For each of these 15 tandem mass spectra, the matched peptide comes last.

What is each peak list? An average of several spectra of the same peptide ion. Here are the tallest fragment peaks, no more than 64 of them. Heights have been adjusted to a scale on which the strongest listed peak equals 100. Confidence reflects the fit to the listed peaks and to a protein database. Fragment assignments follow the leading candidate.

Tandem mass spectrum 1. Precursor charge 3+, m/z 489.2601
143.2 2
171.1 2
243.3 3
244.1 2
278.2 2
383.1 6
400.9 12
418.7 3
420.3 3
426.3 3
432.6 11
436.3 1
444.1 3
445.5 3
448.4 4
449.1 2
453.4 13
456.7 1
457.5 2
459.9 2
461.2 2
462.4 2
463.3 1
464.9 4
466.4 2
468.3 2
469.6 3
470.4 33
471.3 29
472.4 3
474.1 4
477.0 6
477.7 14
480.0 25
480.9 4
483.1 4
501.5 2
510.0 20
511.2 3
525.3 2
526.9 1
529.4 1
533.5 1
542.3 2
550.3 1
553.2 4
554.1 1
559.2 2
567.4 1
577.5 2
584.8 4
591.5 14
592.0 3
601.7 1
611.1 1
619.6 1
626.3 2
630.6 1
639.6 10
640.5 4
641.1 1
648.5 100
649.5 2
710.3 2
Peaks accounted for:
  648.5 y11²⁺
  470.4 y12³⁺
  510.0 y9²⁺
  591.5 y10²⁺
  453.4 y8²⁺
  432.6 y11³⁺
  639.6 y11-H2O²⁺ or y11-NH3²⁺
  383.1 y3
  553.2 y5
  171.1 b2
  554.1 y5 iso1
Best hit: GLNYIHSQGIAHR
Reliability: near certain, 99%
Molecular formula: C64H100N22O18; Source protein: Probable serine/threonine-protein kinase C70.05c (SPCC70.05c, O74526); Order taken from the database: H6-Q8, G9-I10, A11-R13

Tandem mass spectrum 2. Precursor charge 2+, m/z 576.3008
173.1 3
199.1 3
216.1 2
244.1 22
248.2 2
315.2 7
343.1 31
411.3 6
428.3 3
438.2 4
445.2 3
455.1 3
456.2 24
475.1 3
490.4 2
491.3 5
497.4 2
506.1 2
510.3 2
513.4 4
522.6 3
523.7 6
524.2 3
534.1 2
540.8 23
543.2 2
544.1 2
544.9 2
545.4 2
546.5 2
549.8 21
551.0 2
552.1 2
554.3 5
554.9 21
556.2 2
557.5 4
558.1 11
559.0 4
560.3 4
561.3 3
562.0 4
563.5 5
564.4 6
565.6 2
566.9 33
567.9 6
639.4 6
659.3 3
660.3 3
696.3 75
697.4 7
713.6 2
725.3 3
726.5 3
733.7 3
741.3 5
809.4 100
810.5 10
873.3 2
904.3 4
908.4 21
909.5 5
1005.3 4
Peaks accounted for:
  809.4 y7
  696.3 y6
  566.9 parent-H2O²⁺
  343.1 b4
  456.2 b5
  244.1 b3
  908.4 y8
  810.5 y7 iso1
  697.4 y6 iso1
  315.2 a4
  411.3 y3
  639.4 y5
  741.3 b8
  909.5 y8 iso1
  904.3 b9
  438.2 b5-H2O
  524.2 y4
  173.1 b2
  216.1 a3
  248.2 y2
Best hit: DGAVIGDIYTK
Reliability: near certain, 99%
Molecular formula: C51H82N12O18; Source protein: FACT complex subunit spt16 (spt16, O94267); Order taken from the database: D1-G2, T10-K11

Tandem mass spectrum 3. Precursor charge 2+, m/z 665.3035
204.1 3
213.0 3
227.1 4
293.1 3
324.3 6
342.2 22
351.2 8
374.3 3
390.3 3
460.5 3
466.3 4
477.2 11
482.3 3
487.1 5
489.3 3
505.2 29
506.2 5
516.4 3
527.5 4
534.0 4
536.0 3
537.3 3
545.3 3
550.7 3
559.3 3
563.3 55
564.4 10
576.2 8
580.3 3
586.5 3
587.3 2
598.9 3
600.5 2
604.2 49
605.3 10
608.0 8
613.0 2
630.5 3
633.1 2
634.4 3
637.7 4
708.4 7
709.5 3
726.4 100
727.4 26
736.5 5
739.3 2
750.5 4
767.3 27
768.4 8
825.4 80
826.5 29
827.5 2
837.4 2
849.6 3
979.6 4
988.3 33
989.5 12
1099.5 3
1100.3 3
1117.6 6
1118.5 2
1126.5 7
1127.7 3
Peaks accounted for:
  726.4 y6
  825.4 y7
  563.3 y5
  604.2 b5
  988.3 y8
  826.5 y7 iso1
  505.2 b4
  767.3 b6
  727.4 y6 iso1
  342.2 b3
  477.2 a4
  564.4 y5 iso1
  605.3 b5 iso1
  608.0 y10²⁺
  768.4 b6 iso1
  351.2 y3
  708.4 y6-H2O
  1126.5 b9
  1117.6 y9
  487.1 b4-H2O
  506.2 b4 iso1
  466.3 y4
  559.3 y9²⁺
  1099.5 y9-H2O
  709.5 y6-H2O iso1
  1127.7 b9 iso1
  545.3 y5-H2O
  204.1 y2
  213.0 b2
  1118.5 y9 iso1
  739.3 a6
Best hit: DPEYVYPDFGK
Reliability: near certain, 99%
Molecular formula: C63H84N12O20; Source protein: Ubiquitin-activating enzyme E1 1 (ptr3, O94609); Order taken from the database: G10-K11

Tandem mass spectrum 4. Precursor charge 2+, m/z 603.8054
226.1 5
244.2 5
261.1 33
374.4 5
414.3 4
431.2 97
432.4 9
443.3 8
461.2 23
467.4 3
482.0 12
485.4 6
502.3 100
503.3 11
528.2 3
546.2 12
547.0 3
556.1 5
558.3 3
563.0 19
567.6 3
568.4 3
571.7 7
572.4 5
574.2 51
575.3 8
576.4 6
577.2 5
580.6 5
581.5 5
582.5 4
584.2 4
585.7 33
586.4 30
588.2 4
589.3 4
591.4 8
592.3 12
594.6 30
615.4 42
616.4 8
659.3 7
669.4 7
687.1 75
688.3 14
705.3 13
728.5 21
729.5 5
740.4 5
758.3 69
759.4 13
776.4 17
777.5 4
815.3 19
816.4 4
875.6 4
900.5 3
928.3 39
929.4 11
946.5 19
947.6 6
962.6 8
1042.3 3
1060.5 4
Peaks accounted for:
  502.3 y5
  431.2 y4
  758.3 b7-H2O
  574.2 b5-H2O
  615.4 y6
  261.1 y2
  594.6 parent-H2O²⁺
  461.2 b4-H2O
  728.5 y7
  815.3 b8-H2O
  946.5 b9
  776.4 b7
  759.4 b7-H2O iso1
  705.3 b6
  482.0 y9²⁺
  592.3 b5
  503.3 y5 iso1
  432.4 y4 iso1
  962.6 y9
  616.4 y6 iso1
  575.3 b5-H2O iso1
  947.6 b9 iso1
  374.4 y3
  244.2 y2-NH3
  729.5 y7 iso1
  777.5 b7 iso1
  1060.5 b10
  414.3 y4-NH3
  816.4 b8-H2O iso1
  875.6 y8
Best hit: EDSM[Oxidation]LLAGINK
Reliability: near certain, 99%
Molecular formula: C50H87N13O19S; Source protein: Chromodomain helicase hrp1 (hrp1, Q9US25); Order taken from the database: E1-D2

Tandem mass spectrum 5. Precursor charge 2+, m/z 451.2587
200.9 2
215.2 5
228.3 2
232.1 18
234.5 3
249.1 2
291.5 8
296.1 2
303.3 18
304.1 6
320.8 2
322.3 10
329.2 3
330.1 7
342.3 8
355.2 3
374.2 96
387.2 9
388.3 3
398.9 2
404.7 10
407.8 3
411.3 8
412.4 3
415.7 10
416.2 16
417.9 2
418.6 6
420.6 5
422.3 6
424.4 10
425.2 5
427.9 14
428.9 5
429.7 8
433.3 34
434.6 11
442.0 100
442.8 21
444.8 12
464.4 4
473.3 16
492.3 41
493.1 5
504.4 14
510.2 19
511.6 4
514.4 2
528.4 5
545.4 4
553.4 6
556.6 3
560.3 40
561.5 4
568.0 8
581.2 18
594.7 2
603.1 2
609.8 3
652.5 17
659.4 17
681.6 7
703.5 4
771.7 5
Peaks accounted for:
  442.0 parent-H2O²⁺
  374.2 y4
  560.3 y6
  510.2 b5-H2O
  303.3 y3
  232.1 y2
  659.4 y7
  473.3 y5
  387.2 y8²⁺
  411.3 b4-H2O
  342.3 b3
  528.4 b5
Best hit: ELVSVAAGR
Reliability: near certain, 99%
Molecular formula: C38H68N12O13; Source protein: RQC trigger complex helicase rqt2 (rqt2, O60072); Order taken from the database: G8-R9

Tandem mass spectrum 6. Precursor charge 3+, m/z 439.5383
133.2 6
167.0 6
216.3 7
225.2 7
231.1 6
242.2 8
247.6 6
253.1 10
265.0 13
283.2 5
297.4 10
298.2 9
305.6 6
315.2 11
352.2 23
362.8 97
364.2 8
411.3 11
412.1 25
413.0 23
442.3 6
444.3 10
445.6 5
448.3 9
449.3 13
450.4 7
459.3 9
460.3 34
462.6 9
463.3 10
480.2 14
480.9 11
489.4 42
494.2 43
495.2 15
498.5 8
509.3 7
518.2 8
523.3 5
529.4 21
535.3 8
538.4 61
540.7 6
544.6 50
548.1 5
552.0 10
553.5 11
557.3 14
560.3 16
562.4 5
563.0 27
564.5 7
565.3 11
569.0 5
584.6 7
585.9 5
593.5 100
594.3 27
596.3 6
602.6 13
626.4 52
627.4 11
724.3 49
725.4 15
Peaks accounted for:
  593.5 y5
  362.8 b7²⁺
  724.3 b7
  494.2 y4
  460.3 b5
  412.1 b8²⁺
  725.4 b7 iso1
  495.2 y4 iso1
  297.4 y5²⁺
  231.1 b2
  442.3 b5-H2O
  585.9 b11²⁺
Best hit: DDAASTYVEAFK
Reliability: very likely, 90%
Molecular formula: C58H85N13O22; Source protein: Probable vesicular-fusion protein sec17 homolog (sec17, Q9P4X4); Order taken from the database: A3-S5, T6-Y7, E9-F11

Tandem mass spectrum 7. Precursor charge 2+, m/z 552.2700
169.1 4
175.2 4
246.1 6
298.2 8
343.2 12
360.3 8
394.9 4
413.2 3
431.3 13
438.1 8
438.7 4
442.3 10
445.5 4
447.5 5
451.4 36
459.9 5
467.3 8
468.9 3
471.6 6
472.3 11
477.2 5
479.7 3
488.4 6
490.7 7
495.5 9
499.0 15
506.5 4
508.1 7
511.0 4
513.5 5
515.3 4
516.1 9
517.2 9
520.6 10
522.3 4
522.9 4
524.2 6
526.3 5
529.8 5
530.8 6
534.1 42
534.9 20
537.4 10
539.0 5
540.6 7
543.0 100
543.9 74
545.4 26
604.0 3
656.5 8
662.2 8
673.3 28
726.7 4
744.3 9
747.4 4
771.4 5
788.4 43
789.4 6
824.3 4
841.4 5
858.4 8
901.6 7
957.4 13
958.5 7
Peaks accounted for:
  543.0 parent-H2O²⁺
  788.4 y7
  451.4 y8²⁺
  673.3 y6
  545.4 y5
  957.4 b9
  431.3 b4
  343.2 y3-NH3
  442.3 y8-H2O²⁺
  744.3 b7
  298.2 b3-H2O
  858.4 b8
  360.3 y3
  901.6 y8
  958.5 b9 iso1
  488.4 y4
  246.1 y2
  789.4 y7 iso1
  841.4 b8-NH3
  771.4 y7-NH3
  175.2 a2
  413.2 b4-H2O
Best hit: DSLDQGQNVK
Reliability: near certain, 99%
Molecular formula: C44H74N14O19; Source protein: KIN17-like protein (SPBC365.09c, Q9Y7X9); Order taken from the database: D1-S2

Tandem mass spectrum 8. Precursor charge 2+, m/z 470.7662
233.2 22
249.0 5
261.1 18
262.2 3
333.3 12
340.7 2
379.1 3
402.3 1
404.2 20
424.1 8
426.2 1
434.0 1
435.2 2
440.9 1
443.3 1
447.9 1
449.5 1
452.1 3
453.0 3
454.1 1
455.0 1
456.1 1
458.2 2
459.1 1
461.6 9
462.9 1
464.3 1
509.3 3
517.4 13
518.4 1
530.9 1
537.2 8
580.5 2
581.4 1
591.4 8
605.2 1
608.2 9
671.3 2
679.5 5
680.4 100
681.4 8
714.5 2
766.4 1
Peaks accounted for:
  680.4 y6
  233.2 a2
  404.2 y4
  261.1 b2
  517.4 y5
  333.3 y3
  461.6 parent-H2O²⁺
  608.2 b5
  424.1 b3
  537.2 b4
  681.4 y6 iso1
  679.5 b6
  509.3 a4
  518.4 y5 iso1
Best hit: FIYLAASR
Reliability: near certain, 99%
Molecular formula: C45H69N11O11; Source protein: Probable gluconokinase (SPAC4G9.12, Q10242); Order taken from the database: F1-I2, S7-R8

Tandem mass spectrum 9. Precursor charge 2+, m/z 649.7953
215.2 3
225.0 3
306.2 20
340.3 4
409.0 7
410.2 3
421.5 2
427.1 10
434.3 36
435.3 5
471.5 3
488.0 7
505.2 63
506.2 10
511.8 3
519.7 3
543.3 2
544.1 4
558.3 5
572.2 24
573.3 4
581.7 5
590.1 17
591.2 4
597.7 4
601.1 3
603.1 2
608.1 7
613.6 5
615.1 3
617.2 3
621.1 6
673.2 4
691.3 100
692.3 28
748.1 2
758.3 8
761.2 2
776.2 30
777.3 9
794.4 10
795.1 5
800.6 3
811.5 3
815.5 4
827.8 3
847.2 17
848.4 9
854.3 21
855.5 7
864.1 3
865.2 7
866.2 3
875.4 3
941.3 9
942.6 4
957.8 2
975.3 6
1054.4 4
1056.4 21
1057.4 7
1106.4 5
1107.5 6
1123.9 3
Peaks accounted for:
  691.3 y5
  505.2 y4
  434.3 y3
  776.2 b6-H2O
  692.3 y5 iso1
  1056.4 y8
  854.3 y6
  306.2 y2
  847.2 b7-H2O
  590.1 b5-H2O
  794.4 b6
  506.2 y4 iso1
  427.1 b4-H2O
  777.3 b6-H2O iso1
  941.3 y7
  608.1 b5
  865.2 b7
  1057.4 y8 iso1
  975.3 b8-H2O
  1107.5 b9-NH3
  435.3 y3 iso1
  1106.4 b9-H2O
  591.2 b5-H2O iso1
  225.0 b2-H2O
  866.2 b7 iso1
  215.2 a2
Best hit: EIDSYWAQMR
Reliability: near certain, 99%
Molecular formula: C57H83N15O18S; Source protein: Pyruvate carboxylase (pyr1, Q9UUE1); Order taken from the database: E1-I2, M9-R10

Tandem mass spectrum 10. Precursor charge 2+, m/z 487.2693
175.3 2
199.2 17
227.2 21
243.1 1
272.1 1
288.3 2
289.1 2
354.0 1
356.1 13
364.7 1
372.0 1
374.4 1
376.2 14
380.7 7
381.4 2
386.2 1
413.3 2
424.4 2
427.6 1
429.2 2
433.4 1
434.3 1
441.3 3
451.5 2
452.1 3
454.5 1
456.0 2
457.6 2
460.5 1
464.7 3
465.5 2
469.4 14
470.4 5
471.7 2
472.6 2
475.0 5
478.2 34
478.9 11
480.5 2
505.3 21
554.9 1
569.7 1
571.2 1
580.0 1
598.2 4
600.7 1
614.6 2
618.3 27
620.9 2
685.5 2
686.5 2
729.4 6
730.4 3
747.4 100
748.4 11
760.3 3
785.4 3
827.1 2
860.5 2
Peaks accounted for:
  747.4 y6
  478.2 parent-H2O²⁺
  618.3 y5
  227.2 b2
  505.3 y4
  199.2 a2
  469.4 b4
  376.2 y3
  356.1 b3
  748.4 y6 iso1
  729.4 y6-H2O
  470.4 b4 iso1
  441.3 a4
Best hit: IIELESNR
Reliability: near certain, 99%
Molecular formula: C41H72N12O15; Source protein: MAP kinase kinase kinase win1 (win1, O74304); Order taken from the database: S6-R8

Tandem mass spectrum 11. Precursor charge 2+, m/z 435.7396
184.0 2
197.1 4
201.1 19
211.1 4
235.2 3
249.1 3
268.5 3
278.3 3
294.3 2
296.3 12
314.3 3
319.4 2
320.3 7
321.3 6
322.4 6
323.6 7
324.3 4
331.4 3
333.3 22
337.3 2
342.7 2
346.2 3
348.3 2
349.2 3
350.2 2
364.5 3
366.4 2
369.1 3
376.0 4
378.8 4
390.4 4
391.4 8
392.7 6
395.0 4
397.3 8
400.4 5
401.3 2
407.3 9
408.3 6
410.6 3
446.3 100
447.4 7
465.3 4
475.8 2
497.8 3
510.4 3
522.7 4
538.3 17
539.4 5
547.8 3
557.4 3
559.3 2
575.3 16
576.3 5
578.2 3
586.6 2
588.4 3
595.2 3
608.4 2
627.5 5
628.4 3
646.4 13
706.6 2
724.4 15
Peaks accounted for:
  446.3 y3
  333.3 y2
  538.3 b5
  575.3 y4
  724.4 b6
  646.4 y5
  296.3 b3
  407.3 b4-H2O
  397.3 a4
  447.4 y3 iso1
  576.3 y4 iso1
  539.4 b5 iso1
Best hit: E[Glu->pyro-Glu]IAELWK
Reliability: near certain, 99%
Molecular formula: C42H63N9O11; Source protein: Putative alpha,alpha-trehalose-phosphate synthase [UDP-forming] 106 kDa subunit (SPAC2E11.16c, O14081); Order taken from the database: E1-I2

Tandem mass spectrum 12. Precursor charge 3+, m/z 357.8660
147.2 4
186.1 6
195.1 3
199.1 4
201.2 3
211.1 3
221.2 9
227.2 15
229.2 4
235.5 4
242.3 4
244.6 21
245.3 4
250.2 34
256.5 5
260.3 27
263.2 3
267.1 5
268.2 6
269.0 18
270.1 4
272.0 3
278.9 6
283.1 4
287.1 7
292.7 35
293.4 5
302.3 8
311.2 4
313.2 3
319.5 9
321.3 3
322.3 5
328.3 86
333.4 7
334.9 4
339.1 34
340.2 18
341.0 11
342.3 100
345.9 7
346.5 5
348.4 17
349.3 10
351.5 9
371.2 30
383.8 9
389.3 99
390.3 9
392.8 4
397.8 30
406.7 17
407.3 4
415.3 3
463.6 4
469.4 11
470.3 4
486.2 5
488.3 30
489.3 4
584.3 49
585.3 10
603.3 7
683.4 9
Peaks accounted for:
  342.3 b6²⁺
  389.3 y3
  584.3 b5
  292.7 b5²⁺
  488.3 y4
  397.8 b7-H2O²⁺
  371.2 y3-H2O
  260.3 y2
  244.6 y4²⁺
  406.7 b7²⁺
  469.4 b4
  585.3 b5 iso1
  683.4 b6
  390.3 y3 iso1
  302.3 y5²⁺
  603.3 y5
  322.3 b3
  489.3 y4 iso1
  147.2 y1
Best hit: AHLFDVEIK
Reliability: near certain, 99%
Molecular formula: C50H78N12O14; Source protein: Probable hydrolase nit2 (nit2, O94660); Order taken from the database: A1-L3

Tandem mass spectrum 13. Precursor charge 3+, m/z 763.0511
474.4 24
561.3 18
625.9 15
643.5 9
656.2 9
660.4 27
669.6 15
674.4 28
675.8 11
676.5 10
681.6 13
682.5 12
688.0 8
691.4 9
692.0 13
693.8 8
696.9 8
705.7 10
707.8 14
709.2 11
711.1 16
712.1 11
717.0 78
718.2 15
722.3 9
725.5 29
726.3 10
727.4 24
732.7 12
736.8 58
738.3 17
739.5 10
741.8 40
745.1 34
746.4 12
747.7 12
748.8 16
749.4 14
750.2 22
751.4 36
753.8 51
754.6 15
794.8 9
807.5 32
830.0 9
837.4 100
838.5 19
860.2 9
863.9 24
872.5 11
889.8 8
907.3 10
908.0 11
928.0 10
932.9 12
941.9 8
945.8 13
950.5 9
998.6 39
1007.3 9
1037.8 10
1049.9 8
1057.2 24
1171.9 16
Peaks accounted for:
  837.4 y7
  717.0 b13-H2O²⁺
  998.6 b18-H2O²⁺
  807.5 b14²⁺
  674.4 y6
  1057.2 b19²⁺
  474.4 y4
  863.9 b15²⁺
  838.5 y7 iso1
  561.3 y5
  625.9 b11²⁺
  669.6 b12²⁺
  950.5 y8
  941.9 b17-H2O²⁺
Best hit: AFNVNSNDQLM[Oxidation]SIYISSIVR
Reliability: very likely, 90%
Molecular formula: C99H159N27O33S; Source protein: 26S proteasome regulatory subunit rpn8 (rpn8, O74440); Order taken from the database: A1-M11, S17-V19

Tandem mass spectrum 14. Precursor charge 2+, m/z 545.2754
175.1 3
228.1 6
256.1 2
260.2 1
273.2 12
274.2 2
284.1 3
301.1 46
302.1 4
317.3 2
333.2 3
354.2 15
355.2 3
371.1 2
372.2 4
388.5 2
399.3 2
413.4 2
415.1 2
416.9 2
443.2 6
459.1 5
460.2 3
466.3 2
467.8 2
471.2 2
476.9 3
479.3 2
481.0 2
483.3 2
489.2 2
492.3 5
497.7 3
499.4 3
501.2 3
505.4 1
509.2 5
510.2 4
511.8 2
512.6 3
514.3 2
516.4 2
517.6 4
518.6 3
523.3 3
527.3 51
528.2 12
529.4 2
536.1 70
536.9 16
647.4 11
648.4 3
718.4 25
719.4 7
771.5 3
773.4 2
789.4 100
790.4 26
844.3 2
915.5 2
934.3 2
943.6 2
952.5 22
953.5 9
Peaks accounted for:
  789.4 y9
  536.1 parent-H2O²⁺
  301.1 b2
  790.4 y9 iso1
  718.4 y8
  952.5 y10
  354.2 b3-H2O
  273.2 a2
  647.4 y7
  953.5 y10 iso1
  719.4 y8 iso1
  228.1 y2-H2O
  443.2 b4
  372.2 b3
  771.5 y9-H2O
  355.2 b3-H2O iso1
  648.4 y7 iso1
  175.1 y1
  476.9 y10²⁺
  317.3 y3
  773.4 b8
Best hit: HYAATSAAAAR
Reliability: near certain, 99%
Molecular formula: C46H72N16O15; Source protein: 3-hydroxy-3-methylglutaryl-coenzyme A reductase (hmg1, Q10283); Order taken from the database: T5-A8

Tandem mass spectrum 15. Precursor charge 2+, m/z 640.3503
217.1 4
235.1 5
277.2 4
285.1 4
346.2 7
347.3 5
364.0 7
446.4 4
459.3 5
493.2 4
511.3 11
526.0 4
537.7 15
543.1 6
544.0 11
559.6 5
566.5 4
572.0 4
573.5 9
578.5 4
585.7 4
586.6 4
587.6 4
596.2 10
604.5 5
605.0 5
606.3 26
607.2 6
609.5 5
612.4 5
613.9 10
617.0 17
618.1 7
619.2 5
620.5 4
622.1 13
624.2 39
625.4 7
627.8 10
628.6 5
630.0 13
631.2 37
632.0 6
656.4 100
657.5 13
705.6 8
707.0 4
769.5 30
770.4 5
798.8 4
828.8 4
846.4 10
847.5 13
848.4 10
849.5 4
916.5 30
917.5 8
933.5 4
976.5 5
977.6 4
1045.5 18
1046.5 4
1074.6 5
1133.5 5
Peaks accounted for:
  656.4 y6
  624.2 b5
  631.2 parent-H2O²⁺
  916.5 y8
  769.5 y7
  606.3 b5-H2O
  1045.5 y9
  657.5 y6 iso1
  511.3 b4
  596.2 a5
  917.5 y8 iso1
  346.2 b3-H2O
  364.0 b3
  607.2 b5-H2O iso1
  770.4 y7 iso1
  235.1 b2
  976.5 a9
  1133.5 b10
  493.2 b4-H2O
  1046.5 y9 iso1
  217.1 b2-H2O
  446.4 y4
  933.5 b8
Best hit: FSEFIPIVAEK
Reliability: near certain, 99%
Molecular formula: C62H94N12O17; Source protein: Ubiquitin carboxyl-terminal hydrolase 5 (ubp5, Q09879); Order taken from the database: F1-S2, P6-I7, A9-E10

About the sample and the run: Origin (species): Schizosaccharomyces pombe. Fragmentation method: CID. MS2 resolution: low (0.5 m/z tolerance).